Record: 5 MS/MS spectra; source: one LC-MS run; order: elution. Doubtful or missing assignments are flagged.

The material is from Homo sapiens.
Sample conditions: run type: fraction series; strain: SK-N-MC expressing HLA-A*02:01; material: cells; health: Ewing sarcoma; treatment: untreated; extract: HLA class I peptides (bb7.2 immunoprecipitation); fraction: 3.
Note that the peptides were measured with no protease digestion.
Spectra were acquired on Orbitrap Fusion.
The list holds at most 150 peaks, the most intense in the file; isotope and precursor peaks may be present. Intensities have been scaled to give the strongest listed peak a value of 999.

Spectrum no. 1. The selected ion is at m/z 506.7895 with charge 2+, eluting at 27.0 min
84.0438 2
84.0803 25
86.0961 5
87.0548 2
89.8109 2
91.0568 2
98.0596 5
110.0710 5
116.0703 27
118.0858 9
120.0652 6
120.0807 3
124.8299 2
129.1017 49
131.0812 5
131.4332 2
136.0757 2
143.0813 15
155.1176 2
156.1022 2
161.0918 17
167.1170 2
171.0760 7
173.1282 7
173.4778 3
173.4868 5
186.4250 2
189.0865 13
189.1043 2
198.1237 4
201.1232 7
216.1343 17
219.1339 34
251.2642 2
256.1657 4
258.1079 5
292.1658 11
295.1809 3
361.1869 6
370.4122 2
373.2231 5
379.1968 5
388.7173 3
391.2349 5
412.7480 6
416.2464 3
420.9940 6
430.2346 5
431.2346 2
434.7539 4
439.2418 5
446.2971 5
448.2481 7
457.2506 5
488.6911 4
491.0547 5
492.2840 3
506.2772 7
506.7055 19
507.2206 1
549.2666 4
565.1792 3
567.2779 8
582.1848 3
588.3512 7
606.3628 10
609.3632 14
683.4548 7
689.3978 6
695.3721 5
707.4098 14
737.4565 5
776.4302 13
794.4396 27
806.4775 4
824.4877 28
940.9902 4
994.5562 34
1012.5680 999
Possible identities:
* STSKYKVTV (90%)
Molecular formula: C45H77N11O15
Ion assignments: parent = 1012.5680 | y2 = 219.1339 | y7 = 824.4877 | b7 = 794.4396 | imm. K-17 = 84.0803 | a2 = 161.0918 | y5 = 609.3632 | b7-18 = 776.4302 | b2 = 189.0865 | y1 = 118.0858 | b5 = 567.2779 | b2-18 = 171.0760 | b8(2+) = 448.2481 | y2-18 = 201.1232 | y7(2+) = 412.7480 | b8-18(2+) = 439.2418 | y6 = 737.4565 | b3-18 = 258.1079 | y4 = 446.2971 | b6 = 695.3721 | b5-18 = 549.2666 | y7-18 = 806.4775 | b7-18(2+) = 388.7173 | imm. Y = 136.0757

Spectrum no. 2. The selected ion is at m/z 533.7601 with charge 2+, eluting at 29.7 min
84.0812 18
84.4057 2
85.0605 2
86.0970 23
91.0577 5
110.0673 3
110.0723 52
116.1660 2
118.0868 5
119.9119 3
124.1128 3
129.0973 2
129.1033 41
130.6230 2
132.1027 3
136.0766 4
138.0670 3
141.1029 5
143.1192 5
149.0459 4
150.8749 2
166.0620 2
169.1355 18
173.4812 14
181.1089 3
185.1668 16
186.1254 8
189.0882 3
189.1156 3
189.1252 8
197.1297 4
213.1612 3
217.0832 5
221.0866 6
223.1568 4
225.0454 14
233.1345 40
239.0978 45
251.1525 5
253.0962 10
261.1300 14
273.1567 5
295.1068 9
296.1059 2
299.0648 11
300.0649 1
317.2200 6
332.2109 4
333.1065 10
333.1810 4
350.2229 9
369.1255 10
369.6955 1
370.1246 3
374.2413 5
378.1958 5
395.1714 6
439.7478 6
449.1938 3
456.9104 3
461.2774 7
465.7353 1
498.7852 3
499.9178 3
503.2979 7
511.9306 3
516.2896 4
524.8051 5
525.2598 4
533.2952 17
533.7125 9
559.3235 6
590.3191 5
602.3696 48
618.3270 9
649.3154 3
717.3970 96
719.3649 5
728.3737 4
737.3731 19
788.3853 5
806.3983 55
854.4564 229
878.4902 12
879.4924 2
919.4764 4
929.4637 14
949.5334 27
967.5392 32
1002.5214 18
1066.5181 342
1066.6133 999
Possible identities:
* M(ox)ISEESGKGL (60%)
* something else (40%)
Ion assignments: y8 = 806.3983 | a2 = 233.1345 | imm. L/I = 86.0970 | imm. K-17 = 84.0812 | b2 = 261.1300 | y2 = 189.1252 | y5 = 461.2774 | y3 = 317.2200 | y8-18 = 788.3853 | y7 = 719.3649 | y4 = 374.2413 | y6 = 590.3191 | y9 = 919.4764 | b2-64 = 197.1297 | y1 = 132.1027

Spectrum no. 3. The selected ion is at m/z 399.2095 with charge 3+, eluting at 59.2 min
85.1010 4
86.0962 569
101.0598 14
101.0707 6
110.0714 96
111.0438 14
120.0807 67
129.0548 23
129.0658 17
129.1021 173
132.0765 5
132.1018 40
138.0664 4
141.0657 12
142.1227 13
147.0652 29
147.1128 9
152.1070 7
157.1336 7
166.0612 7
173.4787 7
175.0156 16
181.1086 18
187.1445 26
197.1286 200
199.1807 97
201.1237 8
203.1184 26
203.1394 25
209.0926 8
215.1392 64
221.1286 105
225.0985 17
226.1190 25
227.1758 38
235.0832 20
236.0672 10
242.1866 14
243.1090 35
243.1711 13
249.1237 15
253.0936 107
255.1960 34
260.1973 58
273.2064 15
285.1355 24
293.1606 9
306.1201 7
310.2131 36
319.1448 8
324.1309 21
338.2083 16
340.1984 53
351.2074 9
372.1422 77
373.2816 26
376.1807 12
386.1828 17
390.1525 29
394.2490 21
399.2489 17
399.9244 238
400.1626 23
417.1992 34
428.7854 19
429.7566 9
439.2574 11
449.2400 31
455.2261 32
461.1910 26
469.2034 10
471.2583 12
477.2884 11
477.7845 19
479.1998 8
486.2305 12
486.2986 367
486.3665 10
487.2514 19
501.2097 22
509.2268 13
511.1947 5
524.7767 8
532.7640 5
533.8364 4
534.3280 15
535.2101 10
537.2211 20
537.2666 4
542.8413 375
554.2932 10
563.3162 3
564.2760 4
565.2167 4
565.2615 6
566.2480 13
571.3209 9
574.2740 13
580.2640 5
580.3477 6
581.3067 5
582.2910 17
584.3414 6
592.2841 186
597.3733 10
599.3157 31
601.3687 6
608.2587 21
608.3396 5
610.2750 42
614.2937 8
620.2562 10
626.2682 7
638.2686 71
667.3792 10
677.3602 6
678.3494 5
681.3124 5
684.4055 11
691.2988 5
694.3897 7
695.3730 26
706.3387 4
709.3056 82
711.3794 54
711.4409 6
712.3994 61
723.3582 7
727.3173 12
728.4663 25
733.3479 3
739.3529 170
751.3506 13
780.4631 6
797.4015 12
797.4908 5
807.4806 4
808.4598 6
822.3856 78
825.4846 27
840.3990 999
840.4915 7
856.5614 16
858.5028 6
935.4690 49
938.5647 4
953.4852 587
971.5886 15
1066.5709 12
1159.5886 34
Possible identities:
* ELITFHDHAL (99%)
Molecular formula: C55H82N14O16 | Source protein: Cytochrome c oxidase subunit 2 (MT-CO2, P00403)
Ion assignments: y7 = 840.3990 | y8 = 953.4852 | imm. L/I = 86.0962 | y5 = 592.2841 | y6 = 739.3529 | int HD = 253.0936 | int TF-28 = 221.1286 | imm. H = 110.0714 | y7-18 = 822.3856 | imm. F = 120.0807 | a2 = 215.1392 | y3 = 340.1984 | y8-18 = 935.4690 | y1 = 132.1018 | y4 = 455.2261 | int HDH = 390.1525 | int HDHA = 461.1910 | y2 = 203.1394 | int FH = 285.1355 | int FHD = 400.1626 | int TFHD = 501.2097 | int DHA = 324.1309 | int FHDH = 537.2211 | int TFH = 386.1828 | int HD-28 = 225.0985 | b3-18 = 338.2083 | int TF = 249.1237 | y5-18 = 574.2740 | y9 = 1066.5709 | b4-18 = 439.2574 | b9(2+) = 532.7640
Apparently also in the isolation window: ILDKNQIIKL (3+, m/z 399.92): b2 = 227.1758 | y2 = 260.1973 | y3 = 373.2816 | y4 = 486.3665 | b5 = 584.3414 | b6 = 712.3994 | y6 = 728.4663 | b7 = 825.4846 | y7 = 856.5614 | b8 = 938.5647 | y8 = 971.5886

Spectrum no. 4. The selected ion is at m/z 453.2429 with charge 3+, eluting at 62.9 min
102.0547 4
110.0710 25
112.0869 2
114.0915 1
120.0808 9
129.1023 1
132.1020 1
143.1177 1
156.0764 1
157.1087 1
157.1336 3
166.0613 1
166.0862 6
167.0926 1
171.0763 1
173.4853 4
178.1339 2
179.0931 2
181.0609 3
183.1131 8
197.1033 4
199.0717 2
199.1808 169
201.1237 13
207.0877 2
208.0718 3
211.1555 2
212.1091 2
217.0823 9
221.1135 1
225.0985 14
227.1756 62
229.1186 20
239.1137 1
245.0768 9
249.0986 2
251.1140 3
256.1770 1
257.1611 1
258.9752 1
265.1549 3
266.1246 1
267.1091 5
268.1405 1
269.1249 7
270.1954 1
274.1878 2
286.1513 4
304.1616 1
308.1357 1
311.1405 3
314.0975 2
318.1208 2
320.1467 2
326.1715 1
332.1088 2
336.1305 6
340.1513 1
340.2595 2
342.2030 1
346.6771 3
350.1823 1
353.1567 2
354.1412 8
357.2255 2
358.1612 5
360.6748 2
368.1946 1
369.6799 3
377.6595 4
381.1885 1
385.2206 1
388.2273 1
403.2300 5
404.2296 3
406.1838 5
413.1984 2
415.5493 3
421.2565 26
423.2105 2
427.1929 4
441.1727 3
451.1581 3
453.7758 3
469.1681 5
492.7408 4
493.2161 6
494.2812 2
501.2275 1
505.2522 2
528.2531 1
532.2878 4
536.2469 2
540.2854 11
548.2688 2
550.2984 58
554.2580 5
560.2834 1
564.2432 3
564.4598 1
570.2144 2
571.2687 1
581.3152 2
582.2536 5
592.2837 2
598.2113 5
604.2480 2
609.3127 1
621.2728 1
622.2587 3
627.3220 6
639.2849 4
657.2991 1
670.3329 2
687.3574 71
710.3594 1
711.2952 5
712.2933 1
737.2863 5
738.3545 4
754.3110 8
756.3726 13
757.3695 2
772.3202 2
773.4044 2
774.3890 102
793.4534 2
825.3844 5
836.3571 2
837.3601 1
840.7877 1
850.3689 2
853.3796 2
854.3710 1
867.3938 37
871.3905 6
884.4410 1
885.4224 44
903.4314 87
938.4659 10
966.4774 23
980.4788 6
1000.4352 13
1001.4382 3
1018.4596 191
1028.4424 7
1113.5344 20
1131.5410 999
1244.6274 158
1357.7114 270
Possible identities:
* LILDESHERVF (99%)
Molecular formula: C61H96N16O19 | Source protein: U6 snRNA-associated Sm-like protein LSm8 (LSM8, O95777)
Ion assignments: y9 = 1131.5410 | parent = 1357.7114 | y8 = 1018.4596 | a2 = 199.1808 | y10 = 1244.6274 | y6 = 774.3890 | y7 = 903.4314 | y5 = 687.3574 | b2 = 227.1756 | y4 = 550.2984 | y7-18 = 885.4224 | y3 = 421.2565 | imm. H = 110.0710 | int LD = 229.1186 | y9-18 = 1113.5344 | int SH = 225.0985 | y6-18 = 756.3726 | int LD-28 = 201.1237 | int DE = 245.0768 | imm. F = 120.0808 | int ES = 217.0823 | int ESH = 354.1412 | int ESH-18 = 336.1305 | y1 = 166.0862 | int DESH = 469.1681 | int HE = 267.1091 | int LDE = 358.1612 | int SH-28 = 197.1033 | imm. E = 102.0547 | int ER = 286.1513 | y4-18 = 532.2878 | y2 = 265.1549 | y10(3+) = 415.5493 | int HER = 423.2105 | int ES-18 = 199.0717 | y5-17 = 670.3329 | int SH-18 = 207.0877 | imm. R-17 = 112.0869 | int DES = 332.1088 | y6-18 13C = 757.3695 | int DES-18 = 314.0975 | b3 = 340.2595 | int HE-18 = 249.0986 | int ERV = 385.2206 | int ILD = 342.2030 | int HE-28 = 239.1137 | int LDE-18 = 340.1513 | int RV = 256.1770 | int ER-18 = 268.1405

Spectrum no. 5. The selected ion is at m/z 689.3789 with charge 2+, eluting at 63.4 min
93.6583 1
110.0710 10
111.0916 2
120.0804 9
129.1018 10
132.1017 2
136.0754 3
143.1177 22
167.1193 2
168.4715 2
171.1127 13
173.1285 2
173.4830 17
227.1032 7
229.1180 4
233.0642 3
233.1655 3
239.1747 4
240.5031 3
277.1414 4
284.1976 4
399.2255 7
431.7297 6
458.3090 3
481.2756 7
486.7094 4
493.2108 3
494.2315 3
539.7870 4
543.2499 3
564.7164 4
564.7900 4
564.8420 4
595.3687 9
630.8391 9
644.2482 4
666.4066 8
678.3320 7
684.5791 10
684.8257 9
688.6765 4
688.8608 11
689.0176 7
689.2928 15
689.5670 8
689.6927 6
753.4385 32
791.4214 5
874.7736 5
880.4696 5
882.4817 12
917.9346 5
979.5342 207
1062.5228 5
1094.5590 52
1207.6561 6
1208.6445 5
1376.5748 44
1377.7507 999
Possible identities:
* GLLDPESAHRLAV (90%)
Molecular formula: C60H100N18O19 | Source protein: Dihydroorotate dehydrogenase (quinone), mitochondrial (DHODH, Q02127)
Ion assignments: parent = 1377.7507 | y9 = 979.5342 | y10 = 1094.5590 | y7 = 753.4385 | a2 = 143.1177 | b2 = 171.1127 | y8 = 882.4817 | imm. H = 110.0710 | y5 = 595.3687 | b12(2+) = 630.8391 | y6 = 666.4066 | b4 = 399.2255 | int PESAHR = 678.3320 | y11 = 1207.6561 | b3 = 284.1976 | y4 = 458.3090